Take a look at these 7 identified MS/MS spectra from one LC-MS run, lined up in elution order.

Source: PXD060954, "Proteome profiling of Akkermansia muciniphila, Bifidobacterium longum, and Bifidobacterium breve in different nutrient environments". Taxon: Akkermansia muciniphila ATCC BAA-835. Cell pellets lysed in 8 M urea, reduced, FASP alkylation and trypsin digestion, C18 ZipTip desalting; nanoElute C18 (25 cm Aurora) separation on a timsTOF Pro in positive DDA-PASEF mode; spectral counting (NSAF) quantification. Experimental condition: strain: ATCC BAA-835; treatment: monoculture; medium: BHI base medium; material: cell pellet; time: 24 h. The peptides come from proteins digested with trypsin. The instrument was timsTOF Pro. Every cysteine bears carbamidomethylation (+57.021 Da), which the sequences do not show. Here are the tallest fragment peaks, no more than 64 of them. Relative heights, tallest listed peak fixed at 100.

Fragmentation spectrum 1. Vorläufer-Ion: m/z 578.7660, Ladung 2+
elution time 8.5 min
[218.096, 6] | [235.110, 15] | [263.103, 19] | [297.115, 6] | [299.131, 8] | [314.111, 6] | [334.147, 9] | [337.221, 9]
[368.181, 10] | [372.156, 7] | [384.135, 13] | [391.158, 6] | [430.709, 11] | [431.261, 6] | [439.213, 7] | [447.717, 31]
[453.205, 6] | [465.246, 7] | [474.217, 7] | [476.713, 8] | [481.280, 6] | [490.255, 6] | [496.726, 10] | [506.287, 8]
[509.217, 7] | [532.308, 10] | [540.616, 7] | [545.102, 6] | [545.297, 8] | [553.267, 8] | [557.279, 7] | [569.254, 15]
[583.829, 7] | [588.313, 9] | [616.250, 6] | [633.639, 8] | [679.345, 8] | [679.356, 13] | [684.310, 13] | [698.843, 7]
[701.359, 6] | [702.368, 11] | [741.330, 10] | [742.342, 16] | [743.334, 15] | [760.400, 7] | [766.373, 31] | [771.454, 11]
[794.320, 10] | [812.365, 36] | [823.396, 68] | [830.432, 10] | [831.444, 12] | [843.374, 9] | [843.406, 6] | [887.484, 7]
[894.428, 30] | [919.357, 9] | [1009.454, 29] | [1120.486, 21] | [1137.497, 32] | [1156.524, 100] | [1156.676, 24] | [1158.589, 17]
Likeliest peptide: FDAGSM(+15.99)TGQVK
P(correct): 0.99
Marked peaks: a2 (235.110) | b2 (263.103) | b4 (391.158) | y4 (431.261) | y9-NH3++ (439.213) | y9++ (447.717) | y10-NH3++ (496.726) | y5 (532.308) | y6 (679.345) | y7 (766.373) | y8 (823.396) | y9-CH4SO (830.432) | y9 (894.428) | y10 (1009.454) | precursor (1156.524)

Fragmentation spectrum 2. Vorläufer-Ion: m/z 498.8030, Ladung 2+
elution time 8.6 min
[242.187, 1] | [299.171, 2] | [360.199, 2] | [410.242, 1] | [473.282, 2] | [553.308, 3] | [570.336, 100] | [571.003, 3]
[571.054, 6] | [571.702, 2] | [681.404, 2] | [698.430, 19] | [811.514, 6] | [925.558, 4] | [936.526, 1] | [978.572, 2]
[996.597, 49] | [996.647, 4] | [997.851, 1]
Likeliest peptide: ANIKPLGQR
P(correct): 0.90
Marked peaks: internal IK (242.187) | b3 (299.171) | y3 (360.199) | b4-NH3 (410.242) | y4 (473.282) | y5-NH3 (553.308) | y5 (570.336) | y6-NH3 (681.404) | y6 (698.430) | y7 (811.514) | y8 (925.558) | precursor (996.597)

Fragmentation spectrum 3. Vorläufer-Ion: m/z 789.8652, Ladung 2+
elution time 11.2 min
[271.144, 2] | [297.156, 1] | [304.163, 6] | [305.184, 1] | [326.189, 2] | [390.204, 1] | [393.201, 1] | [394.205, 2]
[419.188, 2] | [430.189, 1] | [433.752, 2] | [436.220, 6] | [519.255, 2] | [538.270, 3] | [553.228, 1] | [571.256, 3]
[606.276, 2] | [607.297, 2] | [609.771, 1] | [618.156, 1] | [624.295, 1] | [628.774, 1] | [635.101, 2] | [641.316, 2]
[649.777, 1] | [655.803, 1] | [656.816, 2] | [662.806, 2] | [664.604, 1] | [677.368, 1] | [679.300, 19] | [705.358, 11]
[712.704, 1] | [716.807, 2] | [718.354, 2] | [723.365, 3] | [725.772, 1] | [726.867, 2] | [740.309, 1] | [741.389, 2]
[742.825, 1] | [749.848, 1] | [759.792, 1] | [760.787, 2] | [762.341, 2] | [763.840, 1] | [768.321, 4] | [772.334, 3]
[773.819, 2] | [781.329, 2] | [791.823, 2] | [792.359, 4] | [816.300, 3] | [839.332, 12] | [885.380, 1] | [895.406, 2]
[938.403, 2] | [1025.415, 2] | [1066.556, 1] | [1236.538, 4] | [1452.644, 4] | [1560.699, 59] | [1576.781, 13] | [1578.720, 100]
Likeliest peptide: QPVQTSVCPYDER
P(correct): 0.90
Marked peaks: y2 (304.163) | y3 (419.188) | b4-NH3 (436.220) | b6-NH3 (624.295) | b6 (641.316) | y5 (679.300) | b7-NH3 (723.365) | y6 (839.332) | y7 (938.403) | y10-H2O (1236.538) | precursor (1578.720)

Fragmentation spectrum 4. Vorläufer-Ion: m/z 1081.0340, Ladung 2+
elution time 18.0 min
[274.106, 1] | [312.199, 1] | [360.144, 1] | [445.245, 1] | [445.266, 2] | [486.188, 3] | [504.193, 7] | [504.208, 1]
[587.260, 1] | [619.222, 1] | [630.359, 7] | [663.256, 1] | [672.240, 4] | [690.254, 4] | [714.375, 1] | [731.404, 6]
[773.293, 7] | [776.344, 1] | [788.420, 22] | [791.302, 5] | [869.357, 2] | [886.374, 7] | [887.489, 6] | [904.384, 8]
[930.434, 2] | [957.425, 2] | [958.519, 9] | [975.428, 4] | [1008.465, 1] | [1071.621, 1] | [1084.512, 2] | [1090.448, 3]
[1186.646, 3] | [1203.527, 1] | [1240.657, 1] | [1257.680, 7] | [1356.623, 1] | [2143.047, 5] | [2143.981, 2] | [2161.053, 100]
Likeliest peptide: SGETEDATIADIAVGTNAGQIK
P(correct): 0.99
Marked peaks: b3 (274.106) | b5-H2O (486.188) | b5 (504.193) | b6 (619.222) | y6 (630.359) | b7-H2O (672.240) | b7 (690.254) | y7-NH3 (714.375) | y7 (731.404) | b8-H2O (773.293) | y8 (788.420) | b8 (791.302) | b9-H2O (886.374) | y9 (887.489) | b9 (904.384) | b10-H2O (957.425) | y10 (958.519) | b10 (975.428) | y11 (1071.621) | b11 (1090.448) | y12 (1186.646) | b12 (1203.527) | y13-NH3 (1240.657) | y13 (1257.680) | precursor (2161.053)

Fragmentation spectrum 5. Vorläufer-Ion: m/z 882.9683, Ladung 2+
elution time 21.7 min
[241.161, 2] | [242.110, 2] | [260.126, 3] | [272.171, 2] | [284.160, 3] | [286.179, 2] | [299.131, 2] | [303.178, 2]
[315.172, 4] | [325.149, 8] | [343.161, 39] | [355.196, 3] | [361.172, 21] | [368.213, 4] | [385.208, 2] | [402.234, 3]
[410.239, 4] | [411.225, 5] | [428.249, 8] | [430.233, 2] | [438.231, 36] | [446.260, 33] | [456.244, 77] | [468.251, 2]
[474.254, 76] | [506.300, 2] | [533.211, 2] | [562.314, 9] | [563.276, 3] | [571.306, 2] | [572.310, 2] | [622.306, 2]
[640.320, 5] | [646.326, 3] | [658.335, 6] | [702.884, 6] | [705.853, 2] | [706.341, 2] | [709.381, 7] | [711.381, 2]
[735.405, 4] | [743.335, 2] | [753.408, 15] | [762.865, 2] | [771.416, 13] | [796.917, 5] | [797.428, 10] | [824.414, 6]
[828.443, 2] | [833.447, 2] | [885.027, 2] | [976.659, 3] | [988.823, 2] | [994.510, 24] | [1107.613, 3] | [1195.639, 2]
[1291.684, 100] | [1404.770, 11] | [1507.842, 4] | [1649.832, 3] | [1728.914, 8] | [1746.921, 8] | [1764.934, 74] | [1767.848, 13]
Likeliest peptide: TASTIPSIGIDFGGTSIK
P(correct): 0.99
Marked peaks: b3-H2O (242.110) | b3 (260.126) | b4-H2O (343.161) | internal PSIG (355.196) | b4 (361.172) | a5 (446.260) | b5-H2O (456.244) | b5 (474.254) | y6 (562.314) | b6 (571.306) | b7-H2O (640.320) | b7 (658.335) | y14++ (702.884) | y7 (709.381) | y15++ (753.408) | b8 (771.416) | y16++ (796.917) | y8 (824.414) | b9 (828.443) | y10 (994.510) | y11 (1107.613) | y13 (1291.684) | y14 (1404.770) | precursor (1764.934)

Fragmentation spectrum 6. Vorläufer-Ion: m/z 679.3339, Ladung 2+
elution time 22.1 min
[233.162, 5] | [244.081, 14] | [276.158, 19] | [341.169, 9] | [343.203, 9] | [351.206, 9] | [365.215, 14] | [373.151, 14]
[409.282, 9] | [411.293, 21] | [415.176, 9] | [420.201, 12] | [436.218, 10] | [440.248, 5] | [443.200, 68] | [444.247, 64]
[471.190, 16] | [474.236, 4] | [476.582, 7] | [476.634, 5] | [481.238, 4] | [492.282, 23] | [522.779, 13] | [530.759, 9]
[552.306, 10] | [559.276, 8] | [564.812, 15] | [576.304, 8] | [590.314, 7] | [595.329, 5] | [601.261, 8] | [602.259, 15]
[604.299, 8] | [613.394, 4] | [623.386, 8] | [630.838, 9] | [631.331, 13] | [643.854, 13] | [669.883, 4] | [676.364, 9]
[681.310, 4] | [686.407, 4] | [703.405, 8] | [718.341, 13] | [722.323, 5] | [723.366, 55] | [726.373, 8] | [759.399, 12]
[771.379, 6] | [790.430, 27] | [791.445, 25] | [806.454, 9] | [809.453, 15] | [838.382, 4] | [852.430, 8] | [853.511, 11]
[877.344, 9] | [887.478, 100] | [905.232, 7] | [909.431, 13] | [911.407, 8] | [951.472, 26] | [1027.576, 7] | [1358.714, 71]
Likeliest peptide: (-17.03)-QMDIPSISNLEK
P(correct): 0.90
Marked peaks: y2 (276.158) | y6-H2O++ (343.203) | y8++ (444.247) | b4 (471.190) | y9-NH3++ (492.282) | y5 (590.314) | y6 (703.405) | y7 (790.430) | y8 (887.478)

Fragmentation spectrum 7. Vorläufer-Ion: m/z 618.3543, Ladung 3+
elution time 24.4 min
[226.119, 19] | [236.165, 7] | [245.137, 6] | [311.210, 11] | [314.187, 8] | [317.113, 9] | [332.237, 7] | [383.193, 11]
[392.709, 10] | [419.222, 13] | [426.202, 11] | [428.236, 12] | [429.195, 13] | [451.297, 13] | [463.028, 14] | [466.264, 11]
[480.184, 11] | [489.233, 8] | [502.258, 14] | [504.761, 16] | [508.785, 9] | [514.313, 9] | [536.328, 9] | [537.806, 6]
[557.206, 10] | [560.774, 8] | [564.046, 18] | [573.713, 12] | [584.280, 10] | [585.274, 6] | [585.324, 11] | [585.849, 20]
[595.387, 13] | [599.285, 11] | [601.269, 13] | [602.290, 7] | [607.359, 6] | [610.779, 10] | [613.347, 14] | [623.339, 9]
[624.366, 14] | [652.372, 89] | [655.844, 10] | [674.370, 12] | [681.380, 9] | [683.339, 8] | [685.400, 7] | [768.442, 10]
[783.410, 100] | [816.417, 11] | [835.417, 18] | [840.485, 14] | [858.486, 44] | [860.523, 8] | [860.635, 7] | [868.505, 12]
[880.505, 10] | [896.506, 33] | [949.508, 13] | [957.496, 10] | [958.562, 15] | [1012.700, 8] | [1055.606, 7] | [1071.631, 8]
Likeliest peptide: RIDPGIMIVGEELVLAK
P(correct): 0.90
Marked peaks: internal IDPG (383.193) | internal GEEL (429.195) | b6 (652.372) | b12++ (655.844) | b7 (783.410) | y8-H2O (840.485) | y8 (858.486) | a8 (868.505) | b8 (896.506)